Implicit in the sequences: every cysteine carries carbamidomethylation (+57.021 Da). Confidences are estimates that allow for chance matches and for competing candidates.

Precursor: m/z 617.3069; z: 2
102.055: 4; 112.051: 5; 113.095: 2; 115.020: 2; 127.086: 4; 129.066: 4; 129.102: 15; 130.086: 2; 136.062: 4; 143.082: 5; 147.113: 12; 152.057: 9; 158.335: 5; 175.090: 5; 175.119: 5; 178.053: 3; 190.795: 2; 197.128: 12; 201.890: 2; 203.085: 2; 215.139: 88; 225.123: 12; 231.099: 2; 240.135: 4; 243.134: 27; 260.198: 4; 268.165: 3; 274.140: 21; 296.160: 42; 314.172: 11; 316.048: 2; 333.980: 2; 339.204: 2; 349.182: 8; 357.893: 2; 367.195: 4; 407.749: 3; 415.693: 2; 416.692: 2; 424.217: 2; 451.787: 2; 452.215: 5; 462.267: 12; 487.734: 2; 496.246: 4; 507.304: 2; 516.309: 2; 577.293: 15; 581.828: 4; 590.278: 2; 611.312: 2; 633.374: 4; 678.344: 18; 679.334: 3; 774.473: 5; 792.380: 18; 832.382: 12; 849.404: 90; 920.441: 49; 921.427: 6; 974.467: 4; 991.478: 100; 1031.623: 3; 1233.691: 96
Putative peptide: EIAAGNTDLSSR
Confidence: 99%
PTMs: none
Formula: C49H84N16O21
Error: -0.4 ppm
Intensity explained: 67%
Bond coverage: 9 of 11
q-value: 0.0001
Protein match: Methyl-accepting chemotaxis protein II (tar, P07017)
Measured neutral mass: 1232.599 Da
Peak identities: 175.119 is y1, 349.182 is y3, 462.267 is y4, 577.293 is y5, 678.344 is y6, 792.380 is y7, 849.404 is y8, 920.441 is y9, 991.478 is y10, 496.246 is y10(2+), 243.134 is b2, 314.172 is b3, 832.382 is y8-NH3, 416.692 is y8-NH3(2+), 452.215 is y9-NH3(2+), 487.734 is y10-NH3(2+), 225.123 is b2-H2O, 296.160 is b3-H2O, 367.195 is b4-H2O, 424.217 is b5-H2O, 102.055 is a1, 215.139 is a2, 129.066 is internal AG, 143.082 is internal AA

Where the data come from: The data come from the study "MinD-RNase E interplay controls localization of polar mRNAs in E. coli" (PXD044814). In terms of species, the sample is from Escherichia coli. The study asks which proteins localize E. coli mRNAs to the cell poles. Polar transcripts tagged with MS2 binding sites, or an untagged binding-site control, were expressed in a minicell-producing strain. Proteins bound to MS2-GFP were pulled down from purified minicells with anti-GFP and identified by LC-MS/MS. Experimental condition: strain: chi1488 (minicell-producing); material: minicells (cell poles); extract: anti-GFP pull-down of MS2-GFP-bound RNA, on-bead tryptic digest. Digestion enzyme: trypsin. For these measurements the instrument was Q Exactive Plus. Fragment peaks have been charge-reduced to 1+ wherever their charge could be determined.